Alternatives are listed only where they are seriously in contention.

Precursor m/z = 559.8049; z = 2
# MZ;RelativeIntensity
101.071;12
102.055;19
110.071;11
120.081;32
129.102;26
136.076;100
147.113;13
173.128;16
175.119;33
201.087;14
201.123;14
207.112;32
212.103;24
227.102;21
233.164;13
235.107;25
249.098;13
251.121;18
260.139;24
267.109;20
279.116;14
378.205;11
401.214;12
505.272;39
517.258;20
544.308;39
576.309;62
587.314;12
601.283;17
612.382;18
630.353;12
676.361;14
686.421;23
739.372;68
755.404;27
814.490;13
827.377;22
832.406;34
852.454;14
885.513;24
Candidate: VTEISLSDVR (0.90)
Formula: C47H83N13O18; Theoretical neutral mass: 1117.5979 Da; Share of listed intensity explained: 10%; Cleavages seen: 3 of 9
Peak labels: 175.119 y1, 676.361 y6, 201.123 b2, 173.128 a2, 102.055 immonium E
Probably co-isolated: LSAEAEPEIYATTQR [z=3] - 505.272 y4, 576.309 y5, 601.283 b6, 739.372 y6, 827.377 b8, 852.454 y7

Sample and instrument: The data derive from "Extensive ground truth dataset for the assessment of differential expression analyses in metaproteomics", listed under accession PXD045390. Proteolysis was carried out with trypsin. Fragmentation: HCD; instrument: Orbitrap Exploris 480.